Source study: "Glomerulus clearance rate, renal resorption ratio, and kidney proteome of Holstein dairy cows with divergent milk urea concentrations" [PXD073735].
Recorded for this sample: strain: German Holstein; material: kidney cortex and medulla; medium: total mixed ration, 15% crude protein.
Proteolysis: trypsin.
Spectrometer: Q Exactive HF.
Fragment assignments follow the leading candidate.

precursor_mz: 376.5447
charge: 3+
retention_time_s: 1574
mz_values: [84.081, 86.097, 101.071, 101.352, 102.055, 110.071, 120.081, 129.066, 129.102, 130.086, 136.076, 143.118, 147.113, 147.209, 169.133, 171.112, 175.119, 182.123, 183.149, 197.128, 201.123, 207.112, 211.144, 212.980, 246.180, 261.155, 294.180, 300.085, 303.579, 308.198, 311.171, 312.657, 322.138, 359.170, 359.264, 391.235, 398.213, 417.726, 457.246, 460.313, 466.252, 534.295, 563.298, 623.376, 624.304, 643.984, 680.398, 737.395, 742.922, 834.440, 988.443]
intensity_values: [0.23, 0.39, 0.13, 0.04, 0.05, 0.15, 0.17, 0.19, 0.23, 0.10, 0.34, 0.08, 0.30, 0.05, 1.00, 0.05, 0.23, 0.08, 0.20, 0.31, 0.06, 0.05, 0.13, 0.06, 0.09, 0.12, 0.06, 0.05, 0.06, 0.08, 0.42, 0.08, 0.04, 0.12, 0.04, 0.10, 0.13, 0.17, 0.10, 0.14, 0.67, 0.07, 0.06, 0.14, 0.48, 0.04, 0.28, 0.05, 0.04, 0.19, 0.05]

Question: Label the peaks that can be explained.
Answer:
mz,ion
147.113,y1 +K
261.155,y3 +GG
398.213,y4 +H
624.304,y6 +PE
312.657,y6++
737.395,y7 +L
834.440,y8 +P
417.726,y8++
466.252,y9++ +P
311.171,y9+++
197.128,b2 +PV
294.180,b3 +P
391.235,b4 +P
129.102,y1-H2O
130.086,y1-NH3
457.246,y9-H2O++
169.133,a2
183.149,int(PL-CO)
211.144,int(PL)
308.198,int(PPL)
534.295,int(PPLPE)
84.081,immonium K-NH3
86.097,immonium L/I
102.055,immonium E
110.071,immonium H

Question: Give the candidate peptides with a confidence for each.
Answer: PVPPLPEHGGK (confident, 99%)